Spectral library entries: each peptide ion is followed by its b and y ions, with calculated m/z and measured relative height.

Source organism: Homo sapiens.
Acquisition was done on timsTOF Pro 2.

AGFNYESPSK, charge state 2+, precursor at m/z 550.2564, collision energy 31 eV
234.145 58 y2
331.198 97 y3
390.177 82 b4
418.230 100 y4
547.272 78 y5
553.241 41 b5
682.283 62 b6
710.336 69 y6
824.378 90 y7
971.447 35 y8
1028.468 74 y9

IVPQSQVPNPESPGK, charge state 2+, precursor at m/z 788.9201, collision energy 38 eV
301.187 52 y3
388.219 47 y4
517.262 50 y5
525.303 41 b5
614.314 32 y6
653.362 36 b6
752.430 50 b7
825.410 100 y8
924.479 39 y9
963.526 36 b9
1052.537 45 y10
1139.569 60 y11
1267.628 29 y12
1276.653 36 b12
1364.680 33 y13

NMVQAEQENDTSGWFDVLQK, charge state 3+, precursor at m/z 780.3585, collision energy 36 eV
473.218 100 b4
749.419 45 y6
930.399 41 b8
992.520 65 y8
1079.552 32 y9

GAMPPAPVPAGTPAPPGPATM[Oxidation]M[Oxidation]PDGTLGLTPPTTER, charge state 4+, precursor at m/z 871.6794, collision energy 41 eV
260.106 48 b3
350.685 40 y6++
405.209 40 y3
506.257 29 y4
525.249 30 b6
542.803 40 y10++
593.327 32 y11++
603.310 32 y5
622.302 9 b7
700.362 100 y6
721.370 23 b8
727.878 3 y14++
801.396 32 y15++
801.410 84 y7
874.913 44 y16++
889.460 36 b10
914.494 43 y8
946.482 19 b11
971.516 70 y9
1037.993 21 y20++
1047.529 40 b12
1084.600 35 y10
1086.519 62 y21++
1135.046 34 y22++
1170.564 8 y23++
1215.619 41 b14
1242.669 33 y12

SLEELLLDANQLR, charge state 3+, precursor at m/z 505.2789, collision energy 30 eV
288.203 45 y2
416.262 53 y3
459.209 79 b4
530.305 35 y4
572.293 42 b5
601.342 100 y5
685.377 56 b6
716.369 89 y6
798.461 39 b7
829.453 46 y7

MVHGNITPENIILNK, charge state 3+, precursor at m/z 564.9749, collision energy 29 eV
261.156 36 y2
368.175 43 b3
374.240 46 y3
377.189 100 b7++
425.197 48 b4
487.324 46 y4
521.301 44 y9++
539.240 32 b5
652.324 66 b6
753.371 9 b7
843.493 35 y7
940.546 22 y8
979.467 20 b9
1093.510 50 b10